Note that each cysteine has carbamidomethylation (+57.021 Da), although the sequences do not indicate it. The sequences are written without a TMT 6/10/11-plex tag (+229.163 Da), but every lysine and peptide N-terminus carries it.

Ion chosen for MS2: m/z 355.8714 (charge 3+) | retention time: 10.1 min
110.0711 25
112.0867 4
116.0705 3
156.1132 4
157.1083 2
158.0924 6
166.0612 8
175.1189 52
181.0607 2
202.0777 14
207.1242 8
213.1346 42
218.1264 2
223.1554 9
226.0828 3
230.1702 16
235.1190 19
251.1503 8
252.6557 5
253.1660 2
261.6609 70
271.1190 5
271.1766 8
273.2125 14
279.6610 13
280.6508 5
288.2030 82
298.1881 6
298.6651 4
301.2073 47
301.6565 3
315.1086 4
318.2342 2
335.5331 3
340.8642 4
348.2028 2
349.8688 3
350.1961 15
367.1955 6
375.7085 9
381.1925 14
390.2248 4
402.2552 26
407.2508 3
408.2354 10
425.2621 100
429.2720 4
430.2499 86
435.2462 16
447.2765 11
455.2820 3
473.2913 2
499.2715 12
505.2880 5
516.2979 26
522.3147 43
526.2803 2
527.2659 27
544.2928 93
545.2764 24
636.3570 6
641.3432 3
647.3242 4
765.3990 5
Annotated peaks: [(110.0711, "H immonium"), (112.0867, "R-NH3 immonium"), (157.1083, "y(1)-H2O"), (158.0924, "y(1)-NH3"), (175.1189, "y(1)"), (207.1242, "int PH-CO"), (213.1346, "y(3)^2+"), (223.1554, "int HI-CO"), (230.1702, "whole tag"), (235.1190, "int PH"), (251.1503, "int HI"), (261.6609, "y(4)^2+"), (271.1766, "y(2)-NH3"), (273.2125, "a(1)"), (288.2030, "y(2)"), (301.2073, "b(1)"), (348.2028, "int PHI"), (349.8688, "parent-H2O^3+"), (350.1961, "parent-NH3^3+"), (381.1925, "b(5)-NH3^2+"), (402.2552, "a(2)"), (407.2508, "y(3)-H2O"), (408.2354, "y(3)-NH3"), (425.2621, "y(3)"), (430.2499, "b(2)"), (505.2880, "y(4)-NH3"), (516.2979, "a(3)"), (522.3147, "y(4)"), (526.2803, "b(3)-H2O"), (527.2659, "b(3)-NH3"), (544.2928, "b(3)"), (636.3570, "y(5)"), (641.3432, "b(4)"), (765.3990, "y(6)")]
ID: AENPHIR - favoured; or AENPHLR - outside chance
Measured neutral mass: 1064.592 Da

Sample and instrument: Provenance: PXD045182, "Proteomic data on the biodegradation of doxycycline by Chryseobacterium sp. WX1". The specimen is from Chryseobacterium sp. P567. Conditions of this sample: strain: WX1; material: cells; time: 24 h; medium: doxycycline degradation medium. The protease used was trypsin. Peptides were fragmented with HCD and the spectra were recorded on Orbitrap Exploris 480.